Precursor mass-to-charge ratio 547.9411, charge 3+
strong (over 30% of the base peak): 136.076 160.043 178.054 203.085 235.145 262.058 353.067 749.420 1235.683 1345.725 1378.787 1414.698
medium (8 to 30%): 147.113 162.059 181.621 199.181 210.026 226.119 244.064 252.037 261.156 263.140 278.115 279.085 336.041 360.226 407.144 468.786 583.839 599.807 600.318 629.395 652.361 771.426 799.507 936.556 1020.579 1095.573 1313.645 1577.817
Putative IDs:
1. MM[+15.9949]QPFNKPSGTFIK (confidence 80%)
2. M[+15.9949]MQPFNKPSGTFIK (confidence 10%)
Organism: Homo sapiens; Neutral mass: 1640.801 Da
Fragment matches for the leading candidate: 147.113 y1, 279.085 b2, 407.144 b3, 652.361 y6, 749.420 y7, 1235.683 y11, 1345.725 y12-H2O

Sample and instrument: Source organism: Homo sapiens. Sample conditions: strain: HTR-8/SVneo; material: cell lysate; treatment: anti-HA immunoprecipitation; extract: anti-HA immunoprecipitate, in-gel tryptic digest. The proteins were cleaved with trypsin. Instrument = Orbitrap Eclipse. Multiply charged fragments may be listed at their singly charged m/z, since the data were charge-deconvoluted.